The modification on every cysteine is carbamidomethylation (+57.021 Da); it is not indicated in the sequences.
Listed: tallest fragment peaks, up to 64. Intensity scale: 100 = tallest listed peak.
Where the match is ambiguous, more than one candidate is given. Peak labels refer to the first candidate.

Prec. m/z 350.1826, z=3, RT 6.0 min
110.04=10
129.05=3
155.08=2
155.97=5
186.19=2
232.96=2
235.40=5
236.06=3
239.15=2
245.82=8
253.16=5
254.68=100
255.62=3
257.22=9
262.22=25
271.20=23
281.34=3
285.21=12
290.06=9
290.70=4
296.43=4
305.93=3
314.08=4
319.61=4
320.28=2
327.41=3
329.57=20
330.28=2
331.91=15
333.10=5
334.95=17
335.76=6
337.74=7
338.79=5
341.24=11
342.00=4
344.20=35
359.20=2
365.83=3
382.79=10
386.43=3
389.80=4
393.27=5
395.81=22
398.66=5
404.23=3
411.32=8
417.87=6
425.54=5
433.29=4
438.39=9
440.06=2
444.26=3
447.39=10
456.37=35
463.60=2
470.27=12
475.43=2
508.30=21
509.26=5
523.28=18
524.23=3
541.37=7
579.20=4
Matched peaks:
Imm-H: 110.04
y2: 253.16
y5 2+: 254.68
a2: 257.22
b5-H2O 2+: 262.22
b5 2+: 271.20
b2: 285.21
prec-H2O 3+: 344.20
y8 2+: 382.79
y4-H2O: 393.27
y4: 411.32
b9-H2O 2+: 438.39
b9 2+ or y9-H2O 2+: 447.39
y9 2+: 456.37
b4: 470.27
y5: 508.30
y5 iso1: 509.26
b5: 541.37
ID: HFGKAPGTPH
Reliability: firm, 99%
Formula: C48H69N15O12
Error: +0.9 ppm
Cleavages seen: 6 of 9
Source protein: Large ribosomal subunit protein eL18 (RPL18, Q07020)
Protein positions: 151-160
Taxon: Homo sapiens
Measured neutral mass: 1047.526 Da
Peptide ends: one end was not made by the enzyme
Stretches of unproven order: G3-K4, G7-T8, P9-H10

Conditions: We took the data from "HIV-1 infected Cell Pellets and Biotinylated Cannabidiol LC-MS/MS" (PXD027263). The origin of the sample is Homo sapiens. Conditions of this sample: strain: U1 (HIV-1 infected promonocytic cell line); material: cell lysate, monocytes; treatment: biotinylated cannabidiol bait; extract: streptavidin pull-down, high salt wash (TNE300 + 0.1% NP40). Digestion enzyme: trypsin. Recorded with CID fragmentation (instrument: Orbitrap Fusion). The fragment scans are low resolution (about ±0.5 m/z).